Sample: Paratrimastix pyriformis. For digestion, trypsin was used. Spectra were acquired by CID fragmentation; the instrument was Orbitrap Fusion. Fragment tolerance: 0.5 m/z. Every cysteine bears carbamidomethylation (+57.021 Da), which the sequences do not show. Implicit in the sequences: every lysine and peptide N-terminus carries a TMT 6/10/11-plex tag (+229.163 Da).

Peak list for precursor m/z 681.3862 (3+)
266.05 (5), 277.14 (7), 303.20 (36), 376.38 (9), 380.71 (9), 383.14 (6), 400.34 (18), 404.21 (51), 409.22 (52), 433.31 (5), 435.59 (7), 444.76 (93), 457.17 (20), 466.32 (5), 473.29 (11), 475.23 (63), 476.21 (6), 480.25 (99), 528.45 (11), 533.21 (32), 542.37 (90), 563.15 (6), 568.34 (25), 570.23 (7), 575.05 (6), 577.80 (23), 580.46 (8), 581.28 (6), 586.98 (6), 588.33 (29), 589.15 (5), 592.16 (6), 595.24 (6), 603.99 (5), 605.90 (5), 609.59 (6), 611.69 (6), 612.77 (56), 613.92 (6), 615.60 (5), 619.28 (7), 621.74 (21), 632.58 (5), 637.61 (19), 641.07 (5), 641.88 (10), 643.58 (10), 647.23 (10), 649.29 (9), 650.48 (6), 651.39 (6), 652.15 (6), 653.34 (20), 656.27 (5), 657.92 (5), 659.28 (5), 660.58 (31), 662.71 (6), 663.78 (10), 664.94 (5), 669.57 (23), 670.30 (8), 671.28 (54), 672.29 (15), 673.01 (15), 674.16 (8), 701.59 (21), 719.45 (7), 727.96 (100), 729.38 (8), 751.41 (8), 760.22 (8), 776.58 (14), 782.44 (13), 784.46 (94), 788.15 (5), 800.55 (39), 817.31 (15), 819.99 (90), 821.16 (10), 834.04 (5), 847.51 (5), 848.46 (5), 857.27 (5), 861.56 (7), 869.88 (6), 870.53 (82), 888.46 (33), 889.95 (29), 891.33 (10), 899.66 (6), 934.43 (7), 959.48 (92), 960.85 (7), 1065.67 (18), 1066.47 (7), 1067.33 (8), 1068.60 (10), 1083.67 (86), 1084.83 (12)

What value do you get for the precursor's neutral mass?
It comes to 2041.137 Da, via (m/z − 1.00728) × 3.

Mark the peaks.
m/z 303.20: y3 +GAR
m/z 404.21: y4 +T
m/z 475.23: y5 +A
m/z 588.33: y6 +L
m/z 800.55: y8 +VI
m/z 1083.67: y11 +PSV
m/z 542.37: y11^2+
m/z 577.80: y12^2+ +A
m/z 641.88: y14^2+ +GA
m/z 647.23: b5
m/z 380.71: b6^2+ +L
m/z 817.31: b7 +G
m/z 888.46: b8 +A
m/z 959.48: b9 +A
m/z 621.74: b12^2+ +PSV
m/z 671.28: b13^2+ +V
m/z 727.96: b14^2+ +I
m/z 784.46: b15^2+ +L
m/z 819.99: b16^2+ +A
m/z 870.53: b17^2+ +T
m/z 457.17: y5-H2O
m/z 1065.67: y11-H2O
m/z 889.95: b18-H2O^2+
m/z 433.31: a3
m/z 782.44: y8-H2O or y17-H2O^2+
m/z 476.21: y5 M+1
m/z 589.15: y6 M+1
m/z 1084.83: y11 M+1

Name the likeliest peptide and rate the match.
GSSADLGAAPSVVILATGAR - 99%

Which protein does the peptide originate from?
Nuclear pore complex protein (PAPYR_4394, A0ABQ8UPK1), residues 3147 to 3166.